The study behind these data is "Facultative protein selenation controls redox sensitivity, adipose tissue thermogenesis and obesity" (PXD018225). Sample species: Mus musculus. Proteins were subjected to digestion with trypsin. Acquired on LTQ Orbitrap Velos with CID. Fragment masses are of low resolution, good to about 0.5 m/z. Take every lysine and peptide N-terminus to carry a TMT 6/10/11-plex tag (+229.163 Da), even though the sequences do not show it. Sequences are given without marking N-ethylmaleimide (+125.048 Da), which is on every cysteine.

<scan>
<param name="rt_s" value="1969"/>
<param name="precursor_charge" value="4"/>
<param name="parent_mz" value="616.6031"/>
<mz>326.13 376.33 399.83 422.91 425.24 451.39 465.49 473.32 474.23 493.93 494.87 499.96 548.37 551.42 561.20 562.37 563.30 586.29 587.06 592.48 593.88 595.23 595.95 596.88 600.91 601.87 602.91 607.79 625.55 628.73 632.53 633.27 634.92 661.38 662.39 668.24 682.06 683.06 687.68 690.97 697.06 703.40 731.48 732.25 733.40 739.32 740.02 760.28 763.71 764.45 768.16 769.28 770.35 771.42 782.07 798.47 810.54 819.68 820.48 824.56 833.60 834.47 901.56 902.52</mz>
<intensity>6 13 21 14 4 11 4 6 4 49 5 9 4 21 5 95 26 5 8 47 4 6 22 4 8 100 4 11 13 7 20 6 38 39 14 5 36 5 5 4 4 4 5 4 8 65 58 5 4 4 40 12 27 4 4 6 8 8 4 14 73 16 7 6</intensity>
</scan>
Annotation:
376.33 → y1+
399.83 → y4++
422.91 → b3++
451.39 → b4++
493.93 → y6++
499.96 → b5++
551.42 → y7++
562.37 → y2+
563.30 → y2+ 13C
600.91 → y8++
601.87 → b13+++
632.53 → b8++
634.92 → b14+++
661.38 → y3+
662.39 → y3+ 13C
682.06 → b9++
733.40 → y11++
739.32 → b10++
768.16 → b11++
782.07 → y12++
798.47 → y4+
810.54 → y13++
824.56 → b12-H2O++
833.60 → b12++
901.56 → b4+
Best candidate: QKEGPPPAVDGMHVWK, confident, 99%
PTMs: only the fixed ones | Molecular formula: C104[13C]12H182N25[15N]3O28S | Error: +4.9 ppm | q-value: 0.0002 | From protein: Prenylcysteine oxidase 1 (Pcyox1, Q9CQF9) | Protein positions: 391-406 | Taxon: Mus musculus | Precursor neutral mass: 2462.383 Da